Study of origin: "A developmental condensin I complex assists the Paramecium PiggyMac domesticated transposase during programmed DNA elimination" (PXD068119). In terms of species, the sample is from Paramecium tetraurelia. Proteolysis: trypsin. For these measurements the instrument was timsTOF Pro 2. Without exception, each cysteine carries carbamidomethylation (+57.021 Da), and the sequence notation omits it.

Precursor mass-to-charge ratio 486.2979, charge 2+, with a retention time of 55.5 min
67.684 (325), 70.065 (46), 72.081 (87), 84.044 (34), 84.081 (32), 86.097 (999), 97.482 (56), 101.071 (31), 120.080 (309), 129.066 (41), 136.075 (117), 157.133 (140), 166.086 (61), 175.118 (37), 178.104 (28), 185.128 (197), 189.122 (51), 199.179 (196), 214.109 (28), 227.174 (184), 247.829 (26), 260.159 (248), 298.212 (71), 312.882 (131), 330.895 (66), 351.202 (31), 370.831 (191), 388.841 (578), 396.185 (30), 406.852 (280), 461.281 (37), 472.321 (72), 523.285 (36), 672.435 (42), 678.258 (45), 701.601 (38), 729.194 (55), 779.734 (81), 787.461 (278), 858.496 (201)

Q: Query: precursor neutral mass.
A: 970.581 Da; that is (m/z − 1.00728) times 2.

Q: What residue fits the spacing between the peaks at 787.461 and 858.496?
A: Peak-to-peak difference 71.035; matches alanine (A), residue mass 71.037.

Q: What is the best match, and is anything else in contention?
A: IADSLALLR
Estimated confidence: 99%

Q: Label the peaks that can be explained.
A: y1 (175.118); y4 (472.321); y6 (672.435); y7 (787.461); y8 (858.496); b2 (185.128); a2 (157.133); int. LAL (298.212); Imm-L/I (86.097)

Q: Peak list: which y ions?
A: y1, y4, y6, y7 and y8.

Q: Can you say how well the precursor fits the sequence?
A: Calc. m/z 486.2978, error +0.1 ppm.